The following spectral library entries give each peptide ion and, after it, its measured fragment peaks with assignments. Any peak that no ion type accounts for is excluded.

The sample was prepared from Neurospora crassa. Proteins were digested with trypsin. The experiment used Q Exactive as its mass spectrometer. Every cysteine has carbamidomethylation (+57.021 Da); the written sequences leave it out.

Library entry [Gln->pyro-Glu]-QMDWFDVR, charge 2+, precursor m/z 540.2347
274.188 [100] [y2]
159.092 [87] [Imm-W]
120.081 [51] [Imm-F]
175.120 [31] [y1]
536.285 [23] [y4]
516.193 [15] [a4]
389.216 [15] [y3]
274.122 [12] [int(DW-CO)]
243.081 [7] [b2]
215.085 [7] [a2]
722.365 [6] [y5]
257.162 [6] [y2-NH3]
302.116 [6] [int(DW)]
158.093 [5] [y1-NH3]
101.072 [5] [Imm-Q]
544.184 [4] [b4]
358.107 [4] [b3]
104.053 [4] [Imm-M]
837.386 [3] [y6]
Probability: 99%

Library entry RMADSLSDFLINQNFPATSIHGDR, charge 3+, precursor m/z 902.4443
953.482 [100] [y9]
120.081 [95] [Imm-F]
175.119 [68] [y1]
284.162 [57] [int(TSI-H2O)]
876.390 [57] [b8]
1136.544 [43] [b10]
1023.461 [41] [b9]
272.125 [30] [b5-H2O^2]
484.225 [25] [y4]
101.072 [21] [Imm-Q]
474.214 [18] [b4]
302.171 [17] [int(TSI)]
347.171 [15] [y3]
1100.558 [15] [y10]
1249.629 [14] [b11]
856.426 [14] [y8]
104.054 [14] [Imm-M]
1108.548 [14] [a10]
684.345 [13] [y6]
1214.599 [13] [y11]
1221.629 [13] [a11]
Probability: 99%

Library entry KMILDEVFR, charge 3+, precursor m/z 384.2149
322.188 [100] [y2]
175.120 [71] [y1]
120.081 [49] [Imm-F]
421.257 [39] [y3]
373.228 [28] [b3]
102.056 [24] [Imm-E]
305.162 [20] [y2-NH3]
532.289 [17] [y4-H2O]
550.300 [17] [y4]
355.217 [17] [b3-H2O]
158.093 [16] [y1-NH3]
245.078 [11] [int(DE)]
486.313 [10] [b4]
665.327 [10] [y5]
601.337 [9] [b5]
217.137 [9] [int(MI-CO)]
260.143 [8] [b2]
245.132 [7] [int(MI)]
201.124 [7] [int(LD-CO)]
229.119 [6] [int(LD)]
199.181 [5] [int(IL-CO)]
112.088 [5] [Imm-R-NH3]
243.116 [5] [b2-NH3]
227.176 [4] [int(IL)]
217.082 [4] [int(DE-CO)]
211.130 [4] [y3^2]
Probability: 99%

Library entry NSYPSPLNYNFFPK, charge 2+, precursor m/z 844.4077
136.076 [100] [Imm-Y]
244.166 [32] [y2]
365.147 [27] [b3]
202.083 [24] [b2]
347.136 [20] [b3-H2O]
174.088 [17] [a2]
183.150 [17] [int(PL-CO)]
129.103 [15] [y1-H2O]
184.073 [14] [b2-H2O]
120.081 [13] [Imm-F]
425.184 [13] [int(YNF)]
185.092 [12] [int(PS)]
1139.589 [12] [y9]
157.097 [11] [int(PS-CO)]
1323.674 [11] [y11]
348.117 [10] [b3-NH3]
929.458 [10] [y7]
325.189 [9] [int(PLN)]
147.113 [9] [y1]
211.145 [8] [int(PL)]
570.300 [7] [y9^2]
167.082 [6] [int(PS-H2O)]
226.155 [6] [y2-H2O]
815.408 [6] [y6]
749.363 [6] [int(PLNYNF)]
391.239 [6] [y3]
1042.535 [6] [y8]
488.254 [5] [int(PLNY)]
652.347 [5] [y5]
130.087 [5] [y1-NH3]
Probability: 99%

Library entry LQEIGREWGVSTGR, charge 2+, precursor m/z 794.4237
175.120 [100] [y1]
609.326 [100] [y11^2]
371.193 [86] [b3]
242.151 [81] [b2]
762.391 [61] [y7]
785.910 [57] [p-NH3^2]
1087.539 [52] [y10-NH3]
1329.667 [52] [y12-NH3]
785.408 [48] [p-H2O^2]
576.309 [36] [y6]
420.219 [35] [y4]
1200.599 [30] [y11-NH3]
891.424 [29] [y8]
403.193 [28] [y4-NH3]
158.093 [28] [y1-NH3]
826.430 [25] [b7]
225.124 [23] [b2-NH3]
1168.602 [20] [b10]
215.115 [13] [y2-NH3]
112.087 [12] [Imm-R-NH3]
1069.524 [12] [b9]
1030.497 [11] [y9-NH3]
697.400 [11] [b6]
232.141 [11] [y2]
Probability: 90%